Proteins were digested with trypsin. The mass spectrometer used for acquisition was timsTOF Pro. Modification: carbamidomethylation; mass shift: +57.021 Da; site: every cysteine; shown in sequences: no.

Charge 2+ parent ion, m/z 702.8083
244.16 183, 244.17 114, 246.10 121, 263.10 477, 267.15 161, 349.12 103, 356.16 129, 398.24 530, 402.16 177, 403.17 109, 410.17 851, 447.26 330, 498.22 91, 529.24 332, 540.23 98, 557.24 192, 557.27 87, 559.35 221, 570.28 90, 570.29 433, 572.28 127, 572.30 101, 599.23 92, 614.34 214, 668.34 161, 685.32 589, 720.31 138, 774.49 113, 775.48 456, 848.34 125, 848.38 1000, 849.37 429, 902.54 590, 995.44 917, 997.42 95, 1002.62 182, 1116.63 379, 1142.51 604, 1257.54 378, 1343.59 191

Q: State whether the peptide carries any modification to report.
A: Negative.

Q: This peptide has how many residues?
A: Length: 12 residues.

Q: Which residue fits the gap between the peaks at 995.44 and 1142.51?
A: The separation is 147.07, consistent with phenylalanine (F) at residue mass 147.07.

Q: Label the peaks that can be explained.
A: 244.16 y2; 398.24 y4; 570.29 y6; 685.32 y7; 848.38 y8; 995.44 y9; 498.22 y9^2+; 1142.51 y10; 1257.54 y11; 263.10 b2; 410.17 b3; 557.24 b4; 720.31 b5; 529.24 a4

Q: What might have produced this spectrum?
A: FDFFYDGDGPPK - 99%